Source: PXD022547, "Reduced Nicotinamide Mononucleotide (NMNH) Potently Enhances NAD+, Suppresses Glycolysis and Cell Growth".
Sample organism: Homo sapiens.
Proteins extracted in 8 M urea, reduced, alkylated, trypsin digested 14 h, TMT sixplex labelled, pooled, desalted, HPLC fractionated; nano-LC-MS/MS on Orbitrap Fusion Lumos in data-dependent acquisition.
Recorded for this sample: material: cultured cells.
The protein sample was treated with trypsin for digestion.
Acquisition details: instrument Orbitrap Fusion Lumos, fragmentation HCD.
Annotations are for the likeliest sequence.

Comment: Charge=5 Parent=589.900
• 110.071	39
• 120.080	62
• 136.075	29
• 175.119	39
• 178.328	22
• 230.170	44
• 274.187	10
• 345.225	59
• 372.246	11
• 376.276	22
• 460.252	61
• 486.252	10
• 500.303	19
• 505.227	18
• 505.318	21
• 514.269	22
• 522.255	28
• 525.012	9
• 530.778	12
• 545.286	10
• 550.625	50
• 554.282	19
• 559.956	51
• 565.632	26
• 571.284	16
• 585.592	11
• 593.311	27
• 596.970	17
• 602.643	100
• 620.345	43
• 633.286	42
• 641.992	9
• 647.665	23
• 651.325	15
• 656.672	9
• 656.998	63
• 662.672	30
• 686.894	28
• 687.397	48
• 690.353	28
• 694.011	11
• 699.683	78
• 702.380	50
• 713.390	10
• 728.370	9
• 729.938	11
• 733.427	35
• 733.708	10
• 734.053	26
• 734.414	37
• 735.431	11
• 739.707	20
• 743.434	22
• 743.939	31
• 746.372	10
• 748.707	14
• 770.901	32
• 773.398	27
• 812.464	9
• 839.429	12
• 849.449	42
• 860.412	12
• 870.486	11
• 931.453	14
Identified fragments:
mz,ion
602.643,b11(3+)
699.683,b13(3+)
656.998,b12(3+)
120.080,F immonium
460.252,y4
345.225,y3
559.956,b10(3+)
702.380,y6
230.170,cleaved tag
633.286,b3
849.449,y7
175.119,y1
110.071,H immonium
770.901,b9(2+)
136.075,Y immonium
514.269,b9(3+)
505.227,b2
571.284,y5-H2O
748.707,b14(3+)
931.453,b6
839.429,b10(2+)
860.412,b5
274.187,y2
746.372,b4
713.390,b8(2+)
Shortlist:
1. [+229.1629]-DC[+57.0215]QLNAHK[+229.1629]DHQYQFLEDAVR [secure, 99%]
Modified residues: a TMT 6/10/11-plex tag on the N-terminus, carbamidomethylation on C2 and a TMT 6/10/11-plex tag on K8; Monoisotopic mass: 2944.4656 Da; Share of listed intensity explained: 53%; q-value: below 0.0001; Source protein: Transcription intermediary factor 1-beta (TRIM28, Q13263); Residues: 231-250; Organism: Homo sapiens; Measured neutral mass: 2944.464 Da; Stretches of unproven order: D1-C2, H7-K8, L15-E16
Another precursor seems to contribute: [+229.1629]-AAQASDLEK[+229.1629]IHLDEK[+229.1629] (4+, m/z 589.59): b2 372.246, y1 376.276, b3 500.303, y2 505.318, y3 620.345, y4 733.427, b6 773.398, y5 870.486